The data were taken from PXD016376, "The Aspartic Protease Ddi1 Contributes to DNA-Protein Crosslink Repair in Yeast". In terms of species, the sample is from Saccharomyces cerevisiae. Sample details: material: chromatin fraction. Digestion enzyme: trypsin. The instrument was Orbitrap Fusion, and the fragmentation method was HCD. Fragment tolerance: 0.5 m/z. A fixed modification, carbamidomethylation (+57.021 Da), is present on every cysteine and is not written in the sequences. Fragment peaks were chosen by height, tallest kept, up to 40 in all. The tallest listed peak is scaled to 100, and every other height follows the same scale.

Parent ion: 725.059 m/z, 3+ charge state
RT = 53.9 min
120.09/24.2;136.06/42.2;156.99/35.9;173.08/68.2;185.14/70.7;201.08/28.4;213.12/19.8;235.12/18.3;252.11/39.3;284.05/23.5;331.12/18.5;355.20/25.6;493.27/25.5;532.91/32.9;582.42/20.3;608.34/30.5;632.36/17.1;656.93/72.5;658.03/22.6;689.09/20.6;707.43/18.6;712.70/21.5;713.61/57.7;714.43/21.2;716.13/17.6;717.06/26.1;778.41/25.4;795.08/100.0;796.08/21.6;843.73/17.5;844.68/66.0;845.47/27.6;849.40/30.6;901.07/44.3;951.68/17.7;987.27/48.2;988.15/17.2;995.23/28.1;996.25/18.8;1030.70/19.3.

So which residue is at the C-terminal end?
The residue is lysine (K).

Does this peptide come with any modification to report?
Yes, namely a heavy SILAC label on R19 and a heavy SILAC label on K20.

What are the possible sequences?
LASTLVYLGDYQAAVDTAR[Label:13C(6)15N(4)]K[Label:13C(6)15N(2)]
Chance of being right: 99%

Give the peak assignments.
y4: 493.27
y5: 608.34
y6: 707.43
y7: 778.41
y8: 849.40
y12++: 656.93
y13++: 713.61
y14++: 795.08
y15++: 844.68
y16++: 901.07
y17++: 951.68
y18++: 995.23
y19++: 1030.70
b2: 185.14
b4-H2O: 355.20
a2: 156.99
Imm-Y: 136.06

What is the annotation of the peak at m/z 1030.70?
For m/z 1030.70, the assignment is y19++: the last 19 residues (ASTLVYLGDYQAAVDTARK), charge 2+.

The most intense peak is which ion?
m/z 795.08 = y14++; the last 14 residues (YLGDYQAAVDTARK), charge 2+.

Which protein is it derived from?
Clathrin heavy chain (CHC1, P22137), residues 1233 to 1252.

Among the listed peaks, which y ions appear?
y4, y5, y6, y7, y8, y12, y13, y14, y15, y16, y17, y18 and y19.